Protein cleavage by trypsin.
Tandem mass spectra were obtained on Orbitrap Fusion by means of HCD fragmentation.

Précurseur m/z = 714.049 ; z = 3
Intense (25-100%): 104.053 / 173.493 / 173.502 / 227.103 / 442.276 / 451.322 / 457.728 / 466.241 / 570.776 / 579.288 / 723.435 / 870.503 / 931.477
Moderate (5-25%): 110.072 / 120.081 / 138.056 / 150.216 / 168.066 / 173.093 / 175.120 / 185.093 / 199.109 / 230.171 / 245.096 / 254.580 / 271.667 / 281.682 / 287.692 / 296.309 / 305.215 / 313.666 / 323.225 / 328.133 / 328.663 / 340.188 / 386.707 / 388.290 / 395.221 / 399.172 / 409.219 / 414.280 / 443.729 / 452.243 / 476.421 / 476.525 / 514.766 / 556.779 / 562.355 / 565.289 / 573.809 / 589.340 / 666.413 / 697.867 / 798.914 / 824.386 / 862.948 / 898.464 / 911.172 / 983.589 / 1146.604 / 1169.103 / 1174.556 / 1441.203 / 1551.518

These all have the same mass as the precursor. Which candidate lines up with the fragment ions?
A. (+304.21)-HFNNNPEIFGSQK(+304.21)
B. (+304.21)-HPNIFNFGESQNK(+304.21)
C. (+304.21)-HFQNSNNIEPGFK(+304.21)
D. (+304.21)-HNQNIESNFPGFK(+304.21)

A, sequence (+304.21)-HFNNNPEIFGSQK(+304.21). Count of matched b and y ions: 12 for A, 2 for B, 3 for C and 2 for D.

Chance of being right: 99%
Matched peaks: y(1) at 451.322 | y(3) at 666.413 | y(4) at 723.435 | y(5) at 870.503 | y(6) at 983.589 | b(1) at 442.276 | b(2) at 589.340 | b(4)++ at 409.219 | b(5) at 931.477 | b(5)++ at 466.241 | b(6)++ at 514.766 | b(7)++ at 579.288 | y(2)-NH3 at 562.355 | y(2)-NH3++ at 281.682 | b(5)-NH3++ at 457.728 | b(7)-NH3++ at 570.776 | a(1) at 414.280 | internal PE-CO at 199.109 | internal PE at 227.103 | internal PEI at 340.188 | imm. H at 110.072 | imm. F at 120.081 | tag ion at 305.215